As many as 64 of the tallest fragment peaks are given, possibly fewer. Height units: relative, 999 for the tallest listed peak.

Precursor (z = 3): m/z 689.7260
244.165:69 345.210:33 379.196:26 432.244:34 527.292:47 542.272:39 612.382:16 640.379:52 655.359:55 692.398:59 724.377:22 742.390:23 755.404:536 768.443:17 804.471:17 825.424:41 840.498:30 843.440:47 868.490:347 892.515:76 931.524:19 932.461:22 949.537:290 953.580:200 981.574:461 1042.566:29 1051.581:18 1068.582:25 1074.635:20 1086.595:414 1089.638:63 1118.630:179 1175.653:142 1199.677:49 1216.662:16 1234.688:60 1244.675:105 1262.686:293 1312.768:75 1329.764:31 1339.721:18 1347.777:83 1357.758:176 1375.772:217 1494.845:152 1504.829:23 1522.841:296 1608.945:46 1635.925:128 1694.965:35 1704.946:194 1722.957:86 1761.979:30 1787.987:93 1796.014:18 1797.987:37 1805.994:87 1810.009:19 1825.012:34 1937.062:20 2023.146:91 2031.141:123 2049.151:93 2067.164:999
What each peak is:
244.165 y(2) +PK
345.210 y(3) +T
432.244 y(4) +S
692.398 y(6) +FL
892.515 y(8) +SL
949.537 y(9) +G
1086.595 y(10) +H
1199.677 y(11) +L
1312.768 y(12) +L
1797.987 y(17)
527.292 b(5)
640.379 b(6) +L
755.404 b(7) +D
868.490 b(8) +L
981.574 b(9) +L
1118.630 b(10) +H
1175.653 b(11) +G
1262.686 b(12) +S
1375.772 b(13) +L
1522.841 b(14) +F
1635.925 b(15) +L
1722.957 b(16) +S
931.524 y(9)-H2O
1068.582 y(10)-H2O
1937.062 y(18)-NH3
1244.675 b(12)-H2O
1357.758 b(13)-H2O
1504.829 b(14)-H2O
1704.946 b(16)-H2O
1805.994 b(17)-H2O
612.382 a(6)
840.498 a(8)
953.580 a(9)
1234.688 a(12)
1347.777 a(13)
1494.845 a(14)
1694.965 a(16)
2067.164 prec
Best match: LRGEALDLLHGSLFLSTPK [firm, 99%]
Molecular formula: C94H155N25O27
Calculated mass: 2066.1524 Da
Mass error: +1.8 ppm
Share of listed intensity explained: 85%
Bond coverage: 14 of 18
Source protein: L-lactate dehydrogenase C chain (Ldhc, P00342)
Location: 58-76
Protein's organism: Mus musculus
Measured neutral mass: 2066.156 Da

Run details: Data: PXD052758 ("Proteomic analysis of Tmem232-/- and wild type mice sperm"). Biological source: Mus musculus. The sample: material: sperm from caudal epididymis; time: 8 weeks old; multiplexed genotypes: Tmem232 knockout and wild type. The protease here was trypsin. Mass spectrometer: timsTOF Pro. Fragment peaks have been charge-reduced to 1+ wherever their charge could be determined.